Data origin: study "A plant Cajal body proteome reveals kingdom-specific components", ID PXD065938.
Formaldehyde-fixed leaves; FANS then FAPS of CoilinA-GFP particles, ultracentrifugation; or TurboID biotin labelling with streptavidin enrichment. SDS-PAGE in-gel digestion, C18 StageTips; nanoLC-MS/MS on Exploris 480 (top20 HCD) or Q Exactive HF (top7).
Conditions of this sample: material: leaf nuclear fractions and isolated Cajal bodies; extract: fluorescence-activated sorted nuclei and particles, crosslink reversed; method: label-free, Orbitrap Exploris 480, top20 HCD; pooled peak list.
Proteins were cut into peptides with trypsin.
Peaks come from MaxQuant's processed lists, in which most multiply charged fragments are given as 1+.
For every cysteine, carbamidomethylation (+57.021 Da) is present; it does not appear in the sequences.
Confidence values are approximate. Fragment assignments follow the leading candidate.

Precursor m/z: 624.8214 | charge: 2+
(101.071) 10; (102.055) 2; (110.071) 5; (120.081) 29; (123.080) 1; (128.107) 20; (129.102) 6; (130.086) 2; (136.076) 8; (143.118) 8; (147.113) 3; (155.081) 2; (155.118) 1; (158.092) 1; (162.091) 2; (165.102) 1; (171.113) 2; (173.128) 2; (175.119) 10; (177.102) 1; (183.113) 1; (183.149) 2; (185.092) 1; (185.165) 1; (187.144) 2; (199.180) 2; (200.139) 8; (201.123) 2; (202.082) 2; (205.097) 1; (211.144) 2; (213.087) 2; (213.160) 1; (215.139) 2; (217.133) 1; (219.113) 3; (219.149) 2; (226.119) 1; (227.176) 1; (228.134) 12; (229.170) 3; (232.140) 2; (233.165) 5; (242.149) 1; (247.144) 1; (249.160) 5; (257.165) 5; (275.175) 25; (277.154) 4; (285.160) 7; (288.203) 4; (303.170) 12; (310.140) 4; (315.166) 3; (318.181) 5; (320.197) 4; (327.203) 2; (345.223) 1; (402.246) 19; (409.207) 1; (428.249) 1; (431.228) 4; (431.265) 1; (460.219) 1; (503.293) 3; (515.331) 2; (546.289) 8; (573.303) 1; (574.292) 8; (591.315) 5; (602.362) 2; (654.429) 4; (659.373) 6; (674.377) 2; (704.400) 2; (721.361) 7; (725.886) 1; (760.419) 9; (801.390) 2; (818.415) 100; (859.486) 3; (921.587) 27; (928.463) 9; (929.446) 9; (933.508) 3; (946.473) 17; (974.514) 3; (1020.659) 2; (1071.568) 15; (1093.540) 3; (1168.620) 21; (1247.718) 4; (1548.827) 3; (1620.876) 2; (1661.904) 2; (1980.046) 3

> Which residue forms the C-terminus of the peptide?
The residue is arginine (R).

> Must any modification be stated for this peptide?
Yes, it has acetylation on the N-terminus.

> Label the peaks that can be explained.
175.119 y1, 574.292 y5, 721.361 y6, 818.415 y7, 946.473 y8, 1093.540 y9, 303.170 b2, 431.228 b3, 158.092 y1-NH3, 801.390 y7-NH3, 929.446 y8-NH3, 285.160 b2-H2O, 928.463 b8-NH3, 128.107 a1, 275.175 a2, 177.102 internal FG-CO, 205.097 internal FG, 226.119 internal QP, 101.071 imm Q, 102.055 imm E, 120.081 imm F

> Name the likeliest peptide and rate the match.
1) (ac)-LFQPFGNVER	probable

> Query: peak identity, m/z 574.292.
That peak, m/z 574.292, is y5: the last 5 residues (GNVER), charge 1+.